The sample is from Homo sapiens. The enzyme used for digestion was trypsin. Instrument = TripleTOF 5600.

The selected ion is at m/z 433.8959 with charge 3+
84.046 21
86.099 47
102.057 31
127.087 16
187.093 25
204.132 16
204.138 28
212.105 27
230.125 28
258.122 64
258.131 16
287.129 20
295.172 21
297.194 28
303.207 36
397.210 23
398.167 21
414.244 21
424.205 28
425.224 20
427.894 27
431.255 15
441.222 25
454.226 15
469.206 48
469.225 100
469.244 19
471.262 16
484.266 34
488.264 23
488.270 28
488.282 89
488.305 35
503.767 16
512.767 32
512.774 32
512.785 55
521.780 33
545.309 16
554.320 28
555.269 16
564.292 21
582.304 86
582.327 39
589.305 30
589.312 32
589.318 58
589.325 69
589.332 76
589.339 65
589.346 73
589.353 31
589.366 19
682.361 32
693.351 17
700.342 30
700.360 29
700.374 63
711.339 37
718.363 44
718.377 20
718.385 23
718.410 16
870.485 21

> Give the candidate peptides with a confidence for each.
AWGPGLETGQVGK
Assignment confidence: 99%

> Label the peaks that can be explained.
84.05 -> imm E-H2O | 86.10 -> imm L/I | 204.13 -> y2 | 212.11 -> int(GPG) | 230.13 -> a2 | 258.12 -> b2 | 295.17 -> y6^2+ | 303.21 -> y3 | 397.21 -> int(PGLE) | 427.89 -> prec-H2O^3+ | 431.26 -> y4 | 441.22 -> a5 | 469.23 -> b5 | 471.26 -> y5-NH3 | 484.27 -> y10-H2O^2+ | 488.28 -> y5 | 512.77 -> y11-H2O^2+ | 521.78 -> y11^2+ | 564.29 -> b6-H2O | 582.30 -> b6 | 589.33 -> y6 | 700.36 -> y7-H2O | 711.34 -> b7 | 718.38 -> y7 | 870.49 -> y9-H2O

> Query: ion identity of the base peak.
m/z 469.225 is due to b5, that is, the first 5 residues (AWGPG), charge 1+.

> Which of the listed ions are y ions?
y2, y3, y4, y5, y6, y7 and y11.

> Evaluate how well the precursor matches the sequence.
Against the calculated m/z of 433.8946, the error is +3.1 ppm.